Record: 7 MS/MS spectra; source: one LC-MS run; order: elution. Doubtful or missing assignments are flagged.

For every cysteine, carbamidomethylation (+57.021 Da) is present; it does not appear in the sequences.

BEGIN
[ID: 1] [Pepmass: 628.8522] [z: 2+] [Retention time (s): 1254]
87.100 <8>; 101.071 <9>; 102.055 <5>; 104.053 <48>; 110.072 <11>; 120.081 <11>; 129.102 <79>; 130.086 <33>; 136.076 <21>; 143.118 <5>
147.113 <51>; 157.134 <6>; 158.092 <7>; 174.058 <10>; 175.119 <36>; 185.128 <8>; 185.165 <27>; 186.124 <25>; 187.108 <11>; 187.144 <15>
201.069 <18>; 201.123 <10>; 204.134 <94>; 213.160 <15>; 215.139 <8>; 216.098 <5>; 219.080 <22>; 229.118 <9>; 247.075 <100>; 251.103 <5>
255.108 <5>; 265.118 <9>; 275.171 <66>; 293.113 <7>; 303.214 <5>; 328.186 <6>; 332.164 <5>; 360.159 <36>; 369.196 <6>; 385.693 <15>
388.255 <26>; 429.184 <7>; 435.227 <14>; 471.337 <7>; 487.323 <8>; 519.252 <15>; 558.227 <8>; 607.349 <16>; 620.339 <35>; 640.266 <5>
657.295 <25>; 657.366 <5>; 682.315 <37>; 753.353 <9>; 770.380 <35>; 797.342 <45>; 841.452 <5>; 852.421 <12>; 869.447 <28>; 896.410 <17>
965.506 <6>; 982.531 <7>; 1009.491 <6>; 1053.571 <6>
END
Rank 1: [Carbamyl]-RNDEVIVLAGK
Reliability: low
Other contenders: nothing close
Fragment assignments: imm. E at 102.06, y1-H2O at 129.10, y1-NH3 at 130.09, y1 at 147.11, y2-H2O at 186.12, y2-NH3 at 187.11, y2 at 204.13, y3 at 275.17, b6^2 at 385.69, y4 at 388.26, b3 at 429.18, b7^2 at 435.23, y5 at 487.32, b4 at 558.23, prec-NH3^2 at 620.34, b5-NH3 at 640.27, b5 at 657.30, b6-NH3 at 753.35, b6 at 770.38, a7 at 841.45, b7-NH3 at 852.42, b7 at 869.45, b8-NH3 at 965.51, b8 at 982.53, b9 at 1053.57

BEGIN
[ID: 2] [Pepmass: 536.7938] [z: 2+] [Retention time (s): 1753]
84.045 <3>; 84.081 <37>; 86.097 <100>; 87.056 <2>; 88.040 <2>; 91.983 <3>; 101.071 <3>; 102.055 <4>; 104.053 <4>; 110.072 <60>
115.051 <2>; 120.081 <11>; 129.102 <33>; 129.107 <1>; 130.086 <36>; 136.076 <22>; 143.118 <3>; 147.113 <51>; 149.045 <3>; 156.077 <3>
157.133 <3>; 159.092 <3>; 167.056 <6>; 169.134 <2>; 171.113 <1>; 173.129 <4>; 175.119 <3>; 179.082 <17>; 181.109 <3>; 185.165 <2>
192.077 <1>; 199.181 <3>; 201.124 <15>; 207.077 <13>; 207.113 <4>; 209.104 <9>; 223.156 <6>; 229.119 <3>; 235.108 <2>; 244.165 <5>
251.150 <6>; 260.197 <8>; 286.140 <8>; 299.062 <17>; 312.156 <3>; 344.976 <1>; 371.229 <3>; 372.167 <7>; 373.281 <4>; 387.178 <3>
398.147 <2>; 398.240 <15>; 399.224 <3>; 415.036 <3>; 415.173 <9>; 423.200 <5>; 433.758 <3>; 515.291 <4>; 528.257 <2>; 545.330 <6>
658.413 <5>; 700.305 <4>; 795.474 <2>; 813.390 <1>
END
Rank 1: [Carbamyl]-YAHIGDIIK
Reliability: fairly high
Other contenders: nothing close
Calculated monoisotopic mass: 1071.5713 Da
Bonds covered: 7 of 8
Organism: Vibrio anguillarum
Stretches of unproven order: G5-D6
Fragment assignments: imm. K-NH3 at 84.08, imm. L/I at 86.10, imm. D at 88.04, imm. H at 110.07, y1-H2O at 129.10, y1-NH3 at 130.09, imm. Y at 136.08, internal-IG-CO at 143.12, y1 at 147.11, internal-IG at 171.11, a1 at 179.08, internal-AH-CO at 181.11, internal-DI-CO at 201.12, b1 at 207.08, internal-AH at 209.10, internal-HI-CO at 223.16, internal-DI at 229.12, internal-HI at 251.15, y2 at 260.20, internal-IGD at 286.14, y3 at 373.28, a3 at 387.18, y7^2 at 398.24, internal-IGDI at 399.22, b3 at 415.17, internal-HIGD at 423.20, y8^2 at 433.76, b4 at 528.26, y5 at 545.33, y6 at 658.41, b6 at 700.31, y7 at 795.47, b7 at 813.39

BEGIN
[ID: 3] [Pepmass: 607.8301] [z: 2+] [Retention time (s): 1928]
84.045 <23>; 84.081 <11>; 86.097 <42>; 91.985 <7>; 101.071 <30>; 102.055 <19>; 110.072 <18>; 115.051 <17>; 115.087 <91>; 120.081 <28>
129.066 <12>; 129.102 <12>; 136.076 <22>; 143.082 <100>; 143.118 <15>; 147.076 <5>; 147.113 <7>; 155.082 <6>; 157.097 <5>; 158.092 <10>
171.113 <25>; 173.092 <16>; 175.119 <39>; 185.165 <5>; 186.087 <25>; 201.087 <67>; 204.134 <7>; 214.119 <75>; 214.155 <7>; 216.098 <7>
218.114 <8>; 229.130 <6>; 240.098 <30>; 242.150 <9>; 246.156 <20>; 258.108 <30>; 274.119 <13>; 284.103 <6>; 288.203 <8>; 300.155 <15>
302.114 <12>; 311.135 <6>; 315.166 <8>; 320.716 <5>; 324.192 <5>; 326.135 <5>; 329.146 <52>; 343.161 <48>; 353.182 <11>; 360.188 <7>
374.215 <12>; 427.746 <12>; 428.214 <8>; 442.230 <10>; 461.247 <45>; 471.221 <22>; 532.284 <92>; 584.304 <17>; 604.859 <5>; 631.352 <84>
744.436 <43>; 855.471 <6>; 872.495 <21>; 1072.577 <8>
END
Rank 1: [Carbamyl]-VAEQLVASQAR
Reliability: fairly high
Other contenders: nothing close
Calculated monoisotopic mass: 1213.6415 Da
Bonds covered: 10 of 10
Organism: Vibrio anguillarum
Stretches of unproven order: none
Fragment assignments: imm. E-H2O at 84.05, imm. L/I at 86.10, imm. Q at 101.07, imm. E at 102.06, a1 at 115.09, b1 at 143.08, internal-VA-CO at 143.12, y1-NH3 at 158.09, internal-VA at 171.11, internal-AE-CO at 173.09, y1 at 175.12, internal-AE at 201.09, b2 at 214.12, internal-QL-CO at 214.16, internal-SQ at 216.10, y2-NH3 at 229.13, internal-EQ-H2O at 240.10, internal-QL at 242.15, y2 at 246.16, internal-EQ at 258.11, internal-AEQ-H2O at 311.14, a3 at 315.17, internal-AEQ at 329.15, b3 at 343.16, y3 at 374.22, y8-H2O^2 at 427.75, internal-AEQL at 442.23, y4 at 461.25, b4 at 471.22, y5 at 532.28, b5 at 584.30, y6 at 631.35, y7 at 744.44, y8-NH3 at 855.47, y8 at 872.50, y10 at 1072.58

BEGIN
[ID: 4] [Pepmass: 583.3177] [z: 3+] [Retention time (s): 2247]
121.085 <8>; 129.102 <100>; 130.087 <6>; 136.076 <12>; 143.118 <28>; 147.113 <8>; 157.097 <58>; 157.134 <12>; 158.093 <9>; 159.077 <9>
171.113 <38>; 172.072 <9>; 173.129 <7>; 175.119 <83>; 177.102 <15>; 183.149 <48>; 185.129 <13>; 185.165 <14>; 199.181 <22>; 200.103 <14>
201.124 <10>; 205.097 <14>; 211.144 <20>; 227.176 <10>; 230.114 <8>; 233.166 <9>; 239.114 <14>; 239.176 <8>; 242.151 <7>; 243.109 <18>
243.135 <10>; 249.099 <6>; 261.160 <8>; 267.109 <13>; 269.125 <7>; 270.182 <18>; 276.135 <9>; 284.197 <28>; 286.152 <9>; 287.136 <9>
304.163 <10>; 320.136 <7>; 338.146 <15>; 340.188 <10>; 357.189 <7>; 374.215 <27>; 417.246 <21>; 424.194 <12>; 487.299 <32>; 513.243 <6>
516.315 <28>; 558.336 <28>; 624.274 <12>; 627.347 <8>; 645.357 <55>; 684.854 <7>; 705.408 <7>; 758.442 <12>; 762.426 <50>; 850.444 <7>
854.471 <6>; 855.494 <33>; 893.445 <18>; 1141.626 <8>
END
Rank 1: [Carbamyl]-LLAEHTGQPLEVIER
Reliability: fairly high
Other contenders: nothing close
Calculated monoisotopic mass: 1746.9264 Da
Bonds covered: 10 of 14
Organism: Vibrio anguillarum
Stretches of unproven order: A3-H5, T6-Q8
Fragment assignments: a1 at 129.10, b1 at 157.10, internal-LA-CO at 157.13, y1-NH3 at 158.09, internal-TG at 159.08, y1 at 175.12, internal-PL-CO at 183.15, internal-LA at 185.13, internal-PL at 211.14, internal-HT at 239.11, internal-LE at 243.14, internal-EH-H2O at 249.10, internal-EH at 267.11, b2 at 270.18, y2-H2O at 286.15, y2-NH3 at 287.14, y2 at 304.16, internal-AEH-H2O at 320.14, internal-AEH at 338.15, internal-PLE at 340.19, y3 at 417.25, internal-HTGQ at 424.19, y4 at 516.32, y5-H2O at 627.35, y5 at 645.36, y6 at 758.44, y7 at 855.49, b8 at 893.45, y10 at 1141.63

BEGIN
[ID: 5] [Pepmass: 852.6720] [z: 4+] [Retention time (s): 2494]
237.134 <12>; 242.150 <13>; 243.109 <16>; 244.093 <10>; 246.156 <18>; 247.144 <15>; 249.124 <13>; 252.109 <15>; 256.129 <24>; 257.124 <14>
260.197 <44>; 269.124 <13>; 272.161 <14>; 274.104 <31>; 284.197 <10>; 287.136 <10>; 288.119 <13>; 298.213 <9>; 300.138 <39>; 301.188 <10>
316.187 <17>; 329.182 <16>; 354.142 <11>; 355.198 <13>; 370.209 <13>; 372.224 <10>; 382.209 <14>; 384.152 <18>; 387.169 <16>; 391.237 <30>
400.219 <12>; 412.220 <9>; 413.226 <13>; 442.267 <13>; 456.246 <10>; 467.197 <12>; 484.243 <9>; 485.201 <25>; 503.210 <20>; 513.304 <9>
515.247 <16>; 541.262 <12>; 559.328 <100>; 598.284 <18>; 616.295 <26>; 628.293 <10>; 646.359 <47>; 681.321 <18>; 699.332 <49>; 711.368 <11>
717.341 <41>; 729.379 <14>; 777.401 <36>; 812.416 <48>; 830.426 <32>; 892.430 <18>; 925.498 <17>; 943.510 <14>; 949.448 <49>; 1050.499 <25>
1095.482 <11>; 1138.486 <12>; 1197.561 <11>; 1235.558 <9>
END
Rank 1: TLTDAGSAIILGAQNSDVH[Oxidation]NSGAFTGDMSPAMLK at M+1
Reliability: fairly high
Other contenders: nothing close
Calculated monoisotopic mass: 3405.6181 Da
Bonds covered: 13 of 33
Organism: Vibrio anguillarum
Stretches of unproven order: T1-T3, D4-A8, L11-A23, P30-A31, L33-K34
Fragment assignments: internal-LGA at 242.15, internal-QN at 243.11, internal-DAG at 244.09, internal-FT at 249.12, internal-SPA at 256.13, internal-GAQ at 257.12, y2 at 260.20, internal-SAI at 272.16, internal-TGD at 274.10, internal-ILG at 284.20, internal-AGSA at 287.14, internal-TDA at 288.12, internal-AII at 298.21, internal-PAM at 300.14, b3 at 316.19, internal-GSAI at 329.18, internal-LGAQ at 370.21, internal-MSPA at 387.17, y3 at 391.24, b5-H2O at 484.24, b6-H2O at 541.26, y5 at 559.33, b7-H2O at 628.29, y6 at 646.36, b8-H2O at 699.33, b8 at 717.34, y7 at 777.40, b9-H2O at 812.42, b9 at 830.43, y8 at 892.43, b10-H2O at 925.50, b10 at 943.51, y9 at 949.45, y10 at 1050.50, y11 at 1197.56

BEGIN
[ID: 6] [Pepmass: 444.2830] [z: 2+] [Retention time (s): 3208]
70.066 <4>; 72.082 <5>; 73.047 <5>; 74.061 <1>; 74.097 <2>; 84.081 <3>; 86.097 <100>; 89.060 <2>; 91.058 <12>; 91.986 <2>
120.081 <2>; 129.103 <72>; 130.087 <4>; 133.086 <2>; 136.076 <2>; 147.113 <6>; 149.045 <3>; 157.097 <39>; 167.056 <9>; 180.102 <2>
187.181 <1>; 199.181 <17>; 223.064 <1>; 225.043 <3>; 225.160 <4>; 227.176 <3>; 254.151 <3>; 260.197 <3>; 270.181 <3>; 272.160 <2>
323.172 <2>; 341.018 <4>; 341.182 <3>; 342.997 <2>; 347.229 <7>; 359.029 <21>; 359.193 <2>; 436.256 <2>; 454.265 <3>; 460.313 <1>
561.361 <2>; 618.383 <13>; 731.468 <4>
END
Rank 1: [Carbamyl]-LLGTLSLK
Reliability: fairly high
Other contenders: nothing close
Calculated monoisotopic mass: 886.5488 Da
Bonds covered: 7 of 7
Organism: Vibrio anguillarum
Stretches of unproven order: none
Fragment assignments: imm. T at 74.06, imm. K-NH3 at 84.08, imm. L/I at 86.10, a1 at 129.10, y1-NH3 at 130.09, y1 at 147.11, b1 at 157.10, internal-LGT-H2O at 254.15, y2 at 260.20, b2 at 270.18, internal-LGT at 272.16, y3 at 347.23, internal-GTLS at 359.19, y4 at 460.31, y5 at 561.36, y6 at 618.38, y7 at 731.47

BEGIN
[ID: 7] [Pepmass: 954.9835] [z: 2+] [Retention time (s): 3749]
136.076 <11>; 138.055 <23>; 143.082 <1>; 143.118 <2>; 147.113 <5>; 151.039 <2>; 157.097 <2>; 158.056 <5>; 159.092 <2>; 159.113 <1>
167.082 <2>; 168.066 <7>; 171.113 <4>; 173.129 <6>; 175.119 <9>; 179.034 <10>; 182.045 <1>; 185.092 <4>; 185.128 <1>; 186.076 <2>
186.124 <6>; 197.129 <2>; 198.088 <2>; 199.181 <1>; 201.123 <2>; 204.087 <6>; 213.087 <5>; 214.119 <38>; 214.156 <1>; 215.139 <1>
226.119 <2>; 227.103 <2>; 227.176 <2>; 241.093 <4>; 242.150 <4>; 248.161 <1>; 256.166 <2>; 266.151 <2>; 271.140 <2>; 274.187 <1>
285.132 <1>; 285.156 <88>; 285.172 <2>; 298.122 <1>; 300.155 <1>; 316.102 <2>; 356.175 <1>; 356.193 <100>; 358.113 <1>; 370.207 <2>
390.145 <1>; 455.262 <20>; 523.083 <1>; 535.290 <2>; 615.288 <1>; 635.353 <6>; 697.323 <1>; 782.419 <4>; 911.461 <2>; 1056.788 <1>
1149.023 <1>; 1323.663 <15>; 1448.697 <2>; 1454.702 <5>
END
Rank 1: [Carbamyl]-GIAAVMPSVEEFPYTVR
Reliability: fairly high
Other contenders: nothing close
Calculated monoisotopic mass: 1907.9451 Da
Bonds covered: 10 of 16
Organism: Vibrio anguillarum
Stretches of unproven order: G1-I2, P7-E10, P13-T15
Fragment assignments: imm. Y at 136.08, internal-AA at 143.08, internal-AV-CO at 143.12, internal-PS-CO at 157.10, internal-PS-H2O at 167.08, internal-AV at 171.11, internal-TV-CO at 173.13, y1 at 175.12, internal-PS at 185.09, internal-IA at 185.13, a2 at 186.12, internal-TV at 201.12, b2 at 214.12, internal-AAV at 242.15, internal-IAA at 256.17, y2 at 274.19, b3 at 285.16, b4 at 356.19, b5 at 455.26, y5 at 635.35, y6 at 782.42, y7 at 911.46, y11 at 1323.66, y12 at 1454.70

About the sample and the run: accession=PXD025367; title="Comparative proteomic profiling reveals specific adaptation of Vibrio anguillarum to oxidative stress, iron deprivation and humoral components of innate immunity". Sample species: Vibrio anguillarum. Digest: trypsin. Acquisition details: instrument Q Exactive, fragmentation HCD.